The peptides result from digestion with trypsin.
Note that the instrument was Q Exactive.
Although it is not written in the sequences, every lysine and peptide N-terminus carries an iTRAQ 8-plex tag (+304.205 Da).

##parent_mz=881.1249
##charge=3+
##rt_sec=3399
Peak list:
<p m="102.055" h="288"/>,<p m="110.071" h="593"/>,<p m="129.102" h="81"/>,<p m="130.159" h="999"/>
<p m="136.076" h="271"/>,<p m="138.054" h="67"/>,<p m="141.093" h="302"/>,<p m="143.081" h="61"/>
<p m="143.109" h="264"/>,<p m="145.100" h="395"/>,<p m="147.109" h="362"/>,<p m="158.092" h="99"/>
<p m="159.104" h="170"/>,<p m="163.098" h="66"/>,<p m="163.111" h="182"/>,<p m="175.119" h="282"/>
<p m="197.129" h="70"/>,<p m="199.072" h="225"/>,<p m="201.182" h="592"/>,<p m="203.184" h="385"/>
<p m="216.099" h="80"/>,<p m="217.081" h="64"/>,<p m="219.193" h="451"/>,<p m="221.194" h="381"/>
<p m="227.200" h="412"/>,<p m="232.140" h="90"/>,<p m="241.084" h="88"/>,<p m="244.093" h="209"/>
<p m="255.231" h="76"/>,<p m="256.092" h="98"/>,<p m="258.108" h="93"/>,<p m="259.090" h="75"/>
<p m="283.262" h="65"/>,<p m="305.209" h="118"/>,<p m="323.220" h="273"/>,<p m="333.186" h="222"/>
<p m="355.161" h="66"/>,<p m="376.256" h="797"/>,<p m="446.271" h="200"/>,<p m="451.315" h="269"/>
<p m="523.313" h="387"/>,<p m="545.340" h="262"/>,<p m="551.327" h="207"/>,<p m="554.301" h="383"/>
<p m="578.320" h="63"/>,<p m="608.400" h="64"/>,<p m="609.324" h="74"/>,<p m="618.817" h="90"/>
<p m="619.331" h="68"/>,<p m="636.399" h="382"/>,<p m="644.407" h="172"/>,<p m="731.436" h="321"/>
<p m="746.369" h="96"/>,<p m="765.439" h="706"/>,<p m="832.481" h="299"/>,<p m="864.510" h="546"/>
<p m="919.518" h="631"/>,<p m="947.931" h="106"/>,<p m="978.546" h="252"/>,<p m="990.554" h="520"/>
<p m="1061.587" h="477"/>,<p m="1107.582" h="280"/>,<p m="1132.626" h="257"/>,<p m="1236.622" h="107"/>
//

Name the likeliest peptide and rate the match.
AFLEVNEEGSEAAASTSVVITGR - very high

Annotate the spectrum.
imm. E 102.055 | internal AA 143.081 | y1-NH3 158.092 | y1 175.119 | internal SE-H2O 199.072 | internal NE-CO 216.099 | internal SE 217.081 | y2 232.140 | internal NE 244.093 | internal EE 259.090 | cleaved tag 305.209 | y3 333.186 | y4 446.271 | b2 523.313 | y5 545.340 | a3 608.400 | b3 636.399 | y6 644.407 | y7 731.436 | b4 765.439 | y8 832.481 | b5 864.510 | y9 919.518 | b6 978.546 | y10 990.554 | y11 1061.587 | b7 1107.582 | y12 1132.626 | b8 1236.622

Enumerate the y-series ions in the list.
y1, y2, y3, y4, y5, y6, y7, y8, y9, y10, y11 and y12.

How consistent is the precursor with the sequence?
The m/z should be 881.1256 in theory, so the error is -0.8 ppm.

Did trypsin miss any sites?
No missed sites.